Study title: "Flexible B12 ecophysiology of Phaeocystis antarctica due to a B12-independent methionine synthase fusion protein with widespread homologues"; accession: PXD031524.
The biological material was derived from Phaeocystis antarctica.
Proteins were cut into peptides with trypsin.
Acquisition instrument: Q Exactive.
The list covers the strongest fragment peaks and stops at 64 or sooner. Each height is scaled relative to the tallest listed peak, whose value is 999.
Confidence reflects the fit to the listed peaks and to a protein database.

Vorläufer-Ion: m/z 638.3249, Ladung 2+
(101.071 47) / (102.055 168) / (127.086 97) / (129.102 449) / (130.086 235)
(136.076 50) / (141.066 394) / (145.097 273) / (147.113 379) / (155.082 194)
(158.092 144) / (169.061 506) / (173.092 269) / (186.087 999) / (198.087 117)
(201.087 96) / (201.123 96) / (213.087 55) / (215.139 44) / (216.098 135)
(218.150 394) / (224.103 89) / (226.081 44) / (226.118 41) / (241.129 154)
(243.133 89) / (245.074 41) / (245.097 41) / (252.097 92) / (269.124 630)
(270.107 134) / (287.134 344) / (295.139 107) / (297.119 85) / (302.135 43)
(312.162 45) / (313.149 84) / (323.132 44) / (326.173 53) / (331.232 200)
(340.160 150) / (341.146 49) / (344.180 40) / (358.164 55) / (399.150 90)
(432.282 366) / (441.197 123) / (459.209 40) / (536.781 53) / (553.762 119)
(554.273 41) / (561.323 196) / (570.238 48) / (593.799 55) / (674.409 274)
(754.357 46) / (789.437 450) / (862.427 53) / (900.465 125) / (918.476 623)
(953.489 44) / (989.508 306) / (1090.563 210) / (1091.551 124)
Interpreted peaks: y1 (147.113), y2 (218.150), y3 (331.232), y4 (432.282), y5 (561.323), y6 (674.409), y7 (789.437), y8 (918.476), y9 (989.508), y10 (1090.563), b2 (186.087), b3 (287.134), y1-H2O (129.102), y1-NH3 (130.086), y2-NH3 (201.123), y8-H2O (900.465), y10-H2O++ (536.781), y11-H2O++ (593.799), b2-NH3 (169.061), b3-H2O (269.124), b3-NH3 (270.107), b4-H2O (340.160), b4-NH3 (341.146), a2 (158.092), internal TA-CO (145.097), internal TA-H2O (155.082), internal TA (173.092), internal NT-H2O (198.087), internal AE (201.087), internal TL (215.139), internal NT (216.098), internal LE (243.133), internal ED (245.074), internal TAE (302.135), internal LET-H2O (326.173), internal LET (344.180), internal DLET (459.209), imm. E (102.055)
ID: ANTAEDLETLAK
Confidence: 99%
Could also be: -
PTMs: none
Chemical formula: C53H90N14O22
Theoretical neutral mass: 1274.6354 Da
Mass error: -0.1 ppm
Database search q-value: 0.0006
Neutral mass: 1274.635 Da
Order not fixed by the main ion series: A1-N2